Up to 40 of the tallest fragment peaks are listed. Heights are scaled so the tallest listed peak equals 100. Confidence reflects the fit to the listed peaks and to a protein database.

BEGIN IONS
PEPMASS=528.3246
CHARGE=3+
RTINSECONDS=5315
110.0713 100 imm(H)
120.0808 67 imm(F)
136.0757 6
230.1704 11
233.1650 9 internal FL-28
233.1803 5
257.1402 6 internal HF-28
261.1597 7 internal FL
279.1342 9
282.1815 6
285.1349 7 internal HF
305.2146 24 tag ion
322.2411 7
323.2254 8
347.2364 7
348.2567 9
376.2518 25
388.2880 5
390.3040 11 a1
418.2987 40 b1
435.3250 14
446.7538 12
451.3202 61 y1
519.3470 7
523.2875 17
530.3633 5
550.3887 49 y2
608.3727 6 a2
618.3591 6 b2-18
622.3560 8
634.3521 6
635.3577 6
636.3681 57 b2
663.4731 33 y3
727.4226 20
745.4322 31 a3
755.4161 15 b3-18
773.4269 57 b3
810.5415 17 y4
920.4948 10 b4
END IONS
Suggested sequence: [+304.2071]-LW[+31.9898]HFLVK[+304.2071] (90%)
Formula: C65[13C]14H121N13[15N]4O16
Monoisotopic mass: 1581.9528 Da
Error: -0.5 ppm
Share of listed intensity explained: 76%
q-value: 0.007
From protein: Dmx-like 2 (Dmxl2, F1M3W5)
Protein positions: 2613-2619
Precursor neutral mass: 1581.952 Da

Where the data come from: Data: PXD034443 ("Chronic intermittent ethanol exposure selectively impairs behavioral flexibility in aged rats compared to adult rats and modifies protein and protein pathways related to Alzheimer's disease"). The biological source of the sample is Rattus norvegicus. Experimental condition: material: hippocampus; time: young adult (8 weeks old at start); tmt mix: ethanol gavage and water gavage rats; fraction: 9. Digested with trypsin. Tandem mass spectra were obtained on Q Exactive HF.